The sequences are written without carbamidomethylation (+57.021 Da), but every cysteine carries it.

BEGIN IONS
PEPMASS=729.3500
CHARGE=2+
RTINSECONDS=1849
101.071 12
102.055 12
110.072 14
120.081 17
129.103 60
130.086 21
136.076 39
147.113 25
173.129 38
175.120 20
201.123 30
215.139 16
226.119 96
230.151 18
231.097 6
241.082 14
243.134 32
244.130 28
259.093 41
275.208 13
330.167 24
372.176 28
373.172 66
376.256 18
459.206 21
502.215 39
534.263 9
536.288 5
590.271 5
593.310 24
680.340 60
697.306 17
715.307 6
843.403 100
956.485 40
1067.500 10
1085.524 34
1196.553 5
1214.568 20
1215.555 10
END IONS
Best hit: [Carbamyl]-SLEEIYSGCTKK
Confidence: high
Runners-up: none found
Mods: carbamylation on the N-terminus | Molecular formula: C61H100N16O23S | Mass error: -0.9 ppm | Explained intensity: 80% | Organism: Homo sapiens | Order not shown by the fragments: S1-L2
Fragment assignments:
  102.055 immonium E
  129.103 y1-H2O
  130.086 y1-NH3
  136.076 immonium Y
  147.113 y1
  215.139 int LE-CO
  226.119 b2-H2O
  230.151 int TK
  231.097 int EE-CO
  241.082 int EE-H2O
  243.134 int LE
  244.130 b2
  259.093 int EE
  275.208 y2
  372.176 int LEE
  373.172 b3
  376.256 y3
  502.215 b4
  534.263 y9-H2O++
  536.288 y4
  593.310 y5
  680.340 y6
  843.403 y7
  956.485 y8
  1085.524 y9
  1196.553 y10-H2O
  1214.568 y10

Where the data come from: The specimen is from Homo sapiens. Sample conditions: material: lung tissue; clinical group: lung squamous cell carcinoma tumor; method: label-free LC-MS/MS, Q Exactive, basic reversed-phase fractionation; fraction: bRPLC fraction 01. The fragments were produced by HCD.